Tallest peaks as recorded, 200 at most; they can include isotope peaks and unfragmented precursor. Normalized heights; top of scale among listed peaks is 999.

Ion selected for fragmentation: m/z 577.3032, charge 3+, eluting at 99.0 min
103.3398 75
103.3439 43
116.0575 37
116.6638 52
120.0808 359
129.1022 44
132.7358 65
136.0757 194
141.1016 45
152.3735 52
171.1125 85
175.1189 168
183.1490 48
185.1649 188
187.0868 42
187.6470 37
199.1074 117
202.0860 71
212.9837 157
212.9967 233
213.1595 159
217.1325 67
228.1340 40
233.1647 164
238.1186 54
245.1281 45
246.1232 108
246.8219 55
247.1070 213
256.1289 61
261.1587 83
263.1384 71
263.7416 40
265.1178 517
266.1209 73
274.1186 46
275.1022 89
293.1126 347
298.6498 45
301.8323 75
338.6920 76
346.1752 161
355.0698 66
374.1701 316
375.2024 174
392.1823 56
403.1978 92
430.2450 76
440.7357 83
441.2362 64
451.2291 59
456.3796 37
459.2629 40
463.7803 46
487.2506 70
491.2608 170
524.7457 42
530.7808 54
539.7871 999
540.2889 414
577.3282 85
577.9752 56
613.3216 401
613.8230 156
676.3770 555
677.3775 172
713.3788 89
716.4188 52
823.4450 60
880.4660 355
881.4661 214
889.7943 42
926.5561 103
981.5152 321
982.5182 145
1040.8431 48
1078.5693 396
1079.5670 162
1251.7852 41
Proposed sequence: EYVLFPTGFPKFER
Match probability: 99%
Protein match: Uncharacterized protein (AWC38_SpisGene4292, A0A2B4SPA7) | Species: Stylophora pistillata | Termini: one end was not made by the enzyme
Annotation:
539.7871	y9^2+
676.3770	y5
265.1178	a2
540.2889	y9^2+ isotope
613.3216	y10^2+
1078.5693	y9
120.0808	Imm-F
880.4660	y7
293.1126	b2
981.5152	y8
374.1701	b3-H2O
881.4661	y7 isotope
136.0757	Imm-Y
185.1649	int. VL-CO
677.3775	y5 isotope
491.2608	y8^2+
175.1189	y1
233.1647	int. LF-CO
1079.5670	y9 isotope
346.1752	int. FPT
213.1595	int. VL
613.8230	y10^2+ isotope
982.5182	y8 isotope
199.1074	int. PT
403.1978	int. FPTG
275.1022	b2-H2O
171.1125	int. PT-CO
261.1587	int. LF
440.7357	y7^2+
430.2450	int. GFPK
338.6920	y5^2+
266.1209	a2 isotope
263.1384	int. YV
487.2506	b4-H2O
217.1325	int. FP-CO
441.2362	y7^2+ isotope
256.1289	int. PTG
823.4450	y6
451.2291	y3
392.1823	b3
238.1186	int. PTG-H2O
530.7808	y9-H2O^2+
245.1281	int. FP
459.2629	int. LFPT

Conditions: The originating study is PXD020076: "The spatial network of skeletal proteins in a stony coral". Derived from Stylophora pistillata. Conditions of this sample: material: skeleton (cleaned skeletal powder); treatment: BS3 cross-linking; extract: EDTA-soluble skeletal organic matrix. The proteins were cleaved with trypsin. Instrument for these spectra: Q Exactive HF.